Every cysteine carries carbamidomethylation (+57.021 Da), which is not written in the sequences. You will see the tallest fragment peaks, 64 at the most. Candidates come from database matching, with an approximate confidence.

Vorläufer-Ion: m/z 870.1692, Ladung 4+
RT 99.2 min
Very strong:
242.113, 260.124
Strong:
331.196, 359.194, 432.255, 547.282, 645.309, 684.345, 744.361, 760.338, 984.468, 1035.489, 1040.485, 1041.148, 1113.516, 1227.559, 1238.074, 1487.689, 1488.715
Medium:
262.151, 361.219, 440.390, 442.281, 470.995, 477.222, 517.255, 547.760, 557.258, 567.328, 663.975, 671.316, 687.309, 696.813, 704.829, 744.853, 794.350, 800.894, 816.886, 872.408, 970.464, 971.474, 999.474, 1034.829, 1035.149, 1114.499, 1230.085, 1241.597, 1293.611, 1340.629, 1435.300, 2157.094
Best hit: TSAVPAPNHQPEVFCNQIFINNEWHDAVSR
Certainty: 99%
Modifications: only the fixed ones; Elemental formula: C153H225N45O47S; Monoisotopic mass: 3476.6320 Da; Precursor mass error: +4.5 ppm; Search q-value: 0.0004; Protein match: Aldehyde dehydrogenase, mitochondrial (Aldh2, P47738); Organism: Mus musculus; Neutral mass: 3476.648 Da; Specificity: one end was not made by the enzyme; Order not shown by the fragments: T1-A3, P5-A6, P7-Q10, P11-Q17, E23-W24, S29-R30
Peak assignments: b3-H2O 242.113, b3 260.124, y2 262.151, a4 331.196, b4 359.194, y3 361.219, y4 432.255, internal PNHQ 477.222, internal PAPNH 517.255, y5 547.282, y9++ 557.258, internal PAPNHQ 645.309, y6 684.345, y12++ 744.361, y13++ 800.894, y24+++ 984.468, y8 999.474, y26+++ 1040.485, y9 1113.516, y10 1227.559, y20++ 1238.074, y21-NH3++ 1293.611, y11 1340.629, y12 1487.689

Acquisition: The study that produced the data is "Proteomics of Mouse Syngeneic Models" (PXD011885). Sampled organism(s): Mus musculus. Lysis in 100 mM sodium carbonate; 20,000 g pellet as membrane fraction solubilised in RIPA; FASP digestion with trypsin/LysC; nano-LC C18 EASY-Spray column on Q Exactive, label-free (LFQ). The digest was prepared with trypsin. Peptides were fragmented with HCD and the spectra were recorded on Q Exactive.